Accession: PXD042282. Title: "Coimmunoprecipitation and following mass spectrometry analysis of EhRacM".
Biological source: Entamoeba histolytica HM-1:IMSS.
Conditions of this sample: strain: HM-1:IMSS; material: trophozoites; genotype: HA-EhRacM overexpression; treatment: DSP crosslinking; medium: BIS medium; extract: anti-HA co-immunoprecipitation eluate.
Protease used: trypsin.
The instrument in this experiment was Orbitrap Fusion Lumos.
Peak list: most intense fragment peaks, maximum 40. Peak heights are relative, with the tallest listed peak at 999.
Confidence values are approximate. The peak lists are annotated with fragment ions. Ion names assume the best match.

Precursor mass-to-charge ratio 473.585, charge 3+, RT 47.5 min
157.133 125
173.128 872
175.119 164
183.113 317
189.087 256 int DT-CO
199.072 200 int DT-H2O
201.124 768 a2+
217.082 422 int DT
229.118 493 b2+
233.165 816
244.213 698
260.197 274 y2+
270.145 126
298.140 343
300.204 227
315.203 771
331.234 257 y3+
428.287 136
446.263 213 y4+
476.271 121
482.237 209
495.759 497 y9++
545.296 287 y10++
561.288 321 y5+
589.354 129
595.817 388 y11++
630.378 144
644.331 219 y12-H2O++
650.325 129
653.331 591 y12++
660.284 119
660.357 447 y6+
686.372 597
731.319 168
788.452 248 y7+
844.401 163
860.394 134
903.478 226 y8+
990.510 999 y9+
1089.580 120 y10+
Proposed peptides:
  IDTVSDKVDDALK [99%]
Monoisotopic mass: 1417.7300 Da | Bonds covered: 11 of 12 | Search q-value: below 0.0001 | Taxon: Entamoeba histolytica | Order not fixed by the main ion series: L12-K13